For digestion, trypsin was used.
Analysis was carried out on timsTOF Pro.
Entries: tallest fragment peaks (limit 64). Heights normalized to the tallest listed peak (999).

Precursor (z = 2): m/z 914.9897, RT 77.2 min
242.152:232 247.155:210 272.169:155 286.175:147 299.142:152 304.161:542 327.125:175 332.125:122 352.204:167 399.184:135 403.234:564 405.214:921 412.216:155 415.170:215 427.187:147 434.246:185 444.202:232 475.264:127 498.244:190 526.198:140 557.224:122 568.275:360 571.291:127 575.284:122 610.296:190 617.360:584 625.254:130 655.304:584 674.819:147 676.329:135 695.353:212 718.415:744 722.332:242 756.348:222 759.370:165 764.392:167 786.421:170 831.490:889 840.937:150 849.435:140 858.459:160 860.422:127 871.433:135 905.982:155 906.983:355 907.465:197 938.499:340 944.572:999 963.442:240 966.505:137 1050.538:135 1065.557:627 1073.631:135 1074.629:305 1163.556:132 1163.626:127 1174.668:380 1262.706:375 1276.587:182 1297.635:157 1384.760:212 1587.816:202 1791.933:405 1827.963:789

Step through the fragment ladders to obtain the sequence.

The neutral mass is 1827.965 Da for the 2+ precursor at m/z 914.9897.

We read the y series from the C-terminus, starting from water plus a proton (19.018):
y2 304.161: +285.143 = a gap (could be E + R, or V + W, in either order)
y3 403.234: +99.073 = V
y5 617.360: +214.126 = a gap (could be L/I + T, in either order)
y6 718.415: +101.055 = T
y7 831.490: +113.075 = L/I
y8 944.572: +113.082 = L/I
y9 1073.631: +129.059 = E
y10 1174.668: +101.037 = T
y(n) 1587.816: +413.148 = residues not identified by this step
The whole peptide (MH+) lies 241.16 above the last y ion, matching a gap (could be L/I + Q, in either order)

Reading the b ions from the N-terminus, with a proton (1.007) as the start:
b2 242.152: +241.145 = a gap (could be L/I + Q, in either order)
b3 405.214: +163.062 = Y
b4 568.275: +163.061 = Y
b5 655.304: +87.029 = S
b6 756.348: +101.044 = T

These singly charged ions give only part of the sequence: <241.145>YYSTELLT<214.126>V<285.143>. I and L are not distinguished.

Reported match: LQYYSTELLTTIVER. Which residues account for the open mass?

Gap 241.145 -> LQ (241.143)
Gap 214.126 -> TI (214.132)
Gap 285.143 -> ER (285.144)
Whole peptide: calculated 1827.962 Da, measured 1827.965.

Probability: 0.99
Marked peaks: 242.15 b2 | 304.16 y2 | 403.23 y3 | 405.21 b3 | 568.28 b4 | 617.36 y5 | 655.30 b5 | 718.42 y6 | 756.35 b6 | 831.49 y7 | 849.44 y14-18^2 | 858.46 y14^2 | 905.98 p-18^2 | 944.57 y8 | 1073.63 y9 | 1174.67 y10 | 1587.82 y13